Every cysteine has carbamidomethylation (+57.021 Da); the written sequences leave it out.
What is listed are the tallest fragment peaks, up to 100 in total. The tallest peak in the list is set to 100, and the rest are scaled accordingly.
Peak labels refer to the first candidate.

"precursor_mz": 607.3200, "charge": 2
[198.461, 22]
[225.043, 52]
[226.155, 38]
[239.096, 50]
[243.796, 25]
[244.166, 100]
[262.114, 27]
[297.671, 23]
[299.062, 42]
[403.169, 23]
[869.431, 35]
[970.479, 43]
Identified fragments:
- y2-H2O, 226.155
- y2, 244.166
- b7, 869.431
- b8, 970.479
ID: RAEFHEVTPK
How sure: toss-up
Neutral mass: 1212.625 Da

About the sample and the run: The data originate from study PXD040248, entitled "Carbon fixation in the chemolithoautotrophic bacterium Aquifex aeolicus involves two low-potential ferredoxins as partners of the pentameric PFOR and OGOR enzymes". This one is from Aquifex aeolicus. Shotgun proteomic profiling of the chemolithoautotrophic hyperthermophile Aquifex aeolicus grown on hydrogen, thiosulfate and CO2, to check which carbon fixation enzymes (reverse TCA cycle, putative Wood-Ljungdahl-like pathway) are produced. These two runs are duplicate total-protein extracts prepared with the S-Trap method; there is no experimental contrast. Experimental condition: strain: VF5; material: cells; medium: SME mineral medium with H2/CO2 and thiosulfate; time: late exponential phase; extract: soluble fraction. Protease used: trypsin. Mass spectrometer: Q Exactive. Fragmentation method: HCD.